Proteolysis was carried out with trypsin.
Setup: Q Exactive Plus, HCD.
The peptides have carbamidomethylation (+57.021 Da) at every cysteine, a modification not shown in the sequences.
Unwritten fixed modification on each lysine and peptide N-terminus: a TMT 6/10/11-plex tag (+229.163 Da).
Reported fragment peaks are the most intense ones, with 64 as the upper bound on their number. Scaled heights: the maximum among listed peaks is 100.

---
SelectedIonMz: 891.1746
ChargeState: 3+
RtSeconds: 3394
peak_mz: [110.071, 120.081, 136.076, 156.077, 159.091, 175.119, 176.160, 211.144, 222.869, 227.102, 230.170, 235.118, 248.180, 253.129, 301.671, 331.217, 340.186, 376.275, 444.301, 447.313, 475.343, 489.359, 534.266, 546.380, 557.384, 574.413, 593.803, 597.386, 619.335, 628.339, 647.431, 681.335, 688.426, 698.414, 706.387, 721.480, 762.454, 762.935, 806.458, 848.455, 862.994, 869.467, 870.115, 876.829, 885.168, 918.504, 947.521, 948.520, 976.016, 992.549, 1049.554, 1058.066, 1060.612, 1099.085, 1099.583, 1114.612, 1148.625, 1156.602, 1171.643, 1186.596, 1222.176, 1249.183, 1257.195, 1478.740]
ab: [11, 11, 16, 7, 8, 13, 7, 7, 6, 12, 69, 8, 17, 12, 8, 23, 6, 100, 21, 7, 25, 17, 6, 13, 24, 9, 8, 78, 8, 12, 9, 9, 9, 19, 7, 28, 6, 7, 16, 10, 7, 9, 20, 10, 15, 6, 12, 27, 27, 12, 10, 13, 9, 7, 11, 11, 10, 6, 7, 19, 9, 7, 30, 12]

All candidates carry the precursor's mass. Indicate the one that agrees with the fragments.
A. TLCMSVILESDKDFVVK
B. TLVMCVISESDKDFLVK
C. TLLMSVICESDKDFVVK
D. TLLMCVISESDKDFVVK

Candidate D, TLLMCVISESDKDFVVK.

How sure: 0.99
Fragment matches:
- 376.28: y1+ +K
- 475.34: y2+ +V
- 574.41: y3+ +V
- 721.48: y4+ +F
- 597.39: y6++ +KD
- 698.41: y8++ +SD
- 762.94: y9++ +E
- 806.46: y10++ +S
- 862.99: y11++ +I
- 992.55: y13++ +CV
- 1058.07: y14++ +M
- 1114.61: y15++ +L
- 331.22: b1+ +T
- 444.30: b2+ +L
- 557.38: b3+ +L
- 688.43: b4+ +M
- 848.46: b5+ +C
- 947.52: b6+ +V
- 1060.61: b7+ +I
- 1478.74: b11+
- 918.50: b12++ +K
- 976.02: b13++ +D
- 1049.55: b14++ +F
- 1099.09: b15++ +V
- 1148.63: b16++ +V
- 885.17: prec-H2O+++
- 120.08: imm F
- 230.17: intact tag
- 1099.58: b15++ isotope